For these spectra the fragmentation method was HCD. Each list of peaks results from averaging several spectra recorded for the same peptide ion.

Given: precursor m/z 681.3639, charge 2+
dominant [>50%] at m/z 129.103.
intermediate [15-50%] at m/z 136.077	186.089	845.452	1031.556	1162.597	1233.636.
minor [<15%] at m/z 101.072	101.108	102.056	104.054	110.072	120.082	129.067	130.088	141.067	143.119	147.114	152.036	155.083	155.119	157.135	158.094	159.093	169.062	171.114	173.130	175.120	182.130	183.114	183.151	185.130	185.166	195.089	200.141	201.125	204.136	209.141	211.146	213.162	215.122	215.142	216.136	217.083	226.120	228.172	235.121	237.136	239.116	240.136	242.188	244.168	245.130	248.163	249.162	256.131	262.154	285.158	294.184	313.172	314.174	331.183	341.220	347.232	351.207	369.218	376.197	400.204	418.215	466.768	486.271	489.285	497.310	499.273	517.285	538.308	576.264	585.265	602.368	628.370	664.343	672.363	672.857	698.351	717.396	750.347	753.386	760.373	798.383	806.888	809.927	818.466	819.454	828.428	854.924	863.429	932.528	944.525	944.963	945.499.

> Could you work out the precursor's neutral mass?
Neutral mass: 1360.713 Da; formula: (m/z − 1.00728) × 2.

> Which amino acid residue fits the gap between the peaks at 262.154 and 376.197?
Subtraction gives 114.043, which matches the residue mass of asparagine (N) (114.043).

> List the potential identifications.
KAMSVQDLLNSR
P(correct): 0.99
Other candidates: none

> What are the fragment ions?
y1 at 175.120, y2 at 262.154, y3 at 376.197, y4 at 489.285, y5 at 602.368, y6 at 717.396, y7 at 845.452, y8 at 944.525, y9 at 1031.556, y10 at 1162.597, y11 at 1233.636, b2 at 200.141, b3 at 331.183, b4 at 418.215, b5 at 517.285, b7 at 760.373, y1-NH3 at 158.094, y2-NH3 at 245.130, y7-NH3 at 828.428, b2-H2O at 182.130, b2-NH3 at 183.114, b3-H2O at 313.172, b4-H2O at 400.204, b5-H2O at 499.273, b6-H2O++ at 314.174, a1 at 101.108, prec-H2O++ at 672.363, prec-NH3++ at 672.857, int. LLN at 341.220, Imm-Q at 101.072, Imm-M at 104.054

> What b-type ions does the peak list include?
b2, b3, b4, b5 and b7.

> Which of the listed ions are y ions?
y1, y2, y3, y4, y5, y6, y7, y8, y9, y10 and y11.

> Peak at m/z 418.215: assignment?
The peak at m/z 418.215 is the ion b4, which here means the first 4 residues (KAMS), charge 1+.